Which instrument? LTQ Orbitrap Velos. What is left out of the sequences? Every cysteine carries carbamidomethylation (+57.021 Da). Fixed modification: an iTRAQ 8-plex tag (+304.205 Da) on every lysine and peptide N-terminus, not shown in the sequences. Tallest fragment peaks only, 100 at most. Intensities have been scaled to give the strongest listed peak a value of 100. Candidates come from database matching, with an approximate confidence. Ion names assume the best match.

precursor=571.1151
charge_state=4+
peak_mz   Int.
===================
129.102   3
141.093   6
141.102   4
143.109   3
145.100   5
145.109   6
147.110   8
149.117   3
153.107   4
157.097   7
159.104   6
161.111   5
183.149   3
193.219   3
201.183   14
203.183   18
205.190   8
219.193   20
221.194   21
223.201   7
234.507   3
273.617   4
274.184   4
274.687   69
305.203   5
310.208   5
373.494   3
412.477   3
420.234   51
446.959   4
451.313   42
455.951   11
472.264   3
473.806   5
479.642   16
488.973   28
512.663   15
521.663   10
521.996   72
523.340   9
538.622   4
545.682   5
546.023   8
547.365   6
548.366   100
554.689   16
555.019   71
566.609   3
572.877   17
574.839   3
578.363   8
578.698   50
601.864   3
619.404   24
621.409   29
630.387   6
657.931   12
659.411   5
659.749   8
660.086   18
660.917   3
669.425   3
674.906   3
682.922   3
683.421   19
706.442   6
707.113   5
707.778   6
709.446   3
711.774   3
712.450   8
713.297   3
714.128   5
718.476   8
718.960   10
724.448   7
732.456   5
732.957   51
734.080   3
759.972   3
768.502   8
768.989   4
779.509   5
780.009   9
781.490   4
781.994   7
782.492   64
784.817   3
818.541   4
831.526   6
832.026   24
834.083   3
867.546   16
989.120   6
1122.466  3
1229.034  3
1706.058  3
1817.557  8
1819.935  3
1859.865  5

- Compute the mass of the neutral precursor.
  A neutral mass of 2280.431 Da follows from (m/z − 1.00728) × 4.

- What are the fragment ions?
  451.313 [y1 +K], 548.366 [y2 +P], 274.687 [y2^2], 619.404 [y3 +A], 310.208 [y3^2], 718.476 [y4 +V], 621.409 [y11^3], 420.234 [b1 +D], 578.363 [b4^2 +FRK], 683.421 [b6^2 +PL], 455.951 [b6^3], 732.957 [b7^2 +V], 488.973 [b7^3], 782.492 [b8^2 +V], 521.996 [b8^3], 832.026 [b9^2 +V], 555.019 [b9^3], 867.546 [b10^2 +A], 578.698 [b10^3], 674.906 [b6-NH3^2], 724.448 [b7-NH3^2], 566.609 [precursor-H2O^4]

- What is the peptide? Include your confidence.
  #1 DFRKPLVVVAPK - 99%

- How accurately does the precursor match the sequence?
  The mass error is -6.0 ppm, as the calculated m/z is 571.1185.

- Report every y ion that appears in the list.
  y1, y2, y3, y4 and y11.

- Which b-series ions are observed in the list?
  b1, b4, b6, b7, b8, b9 and b10.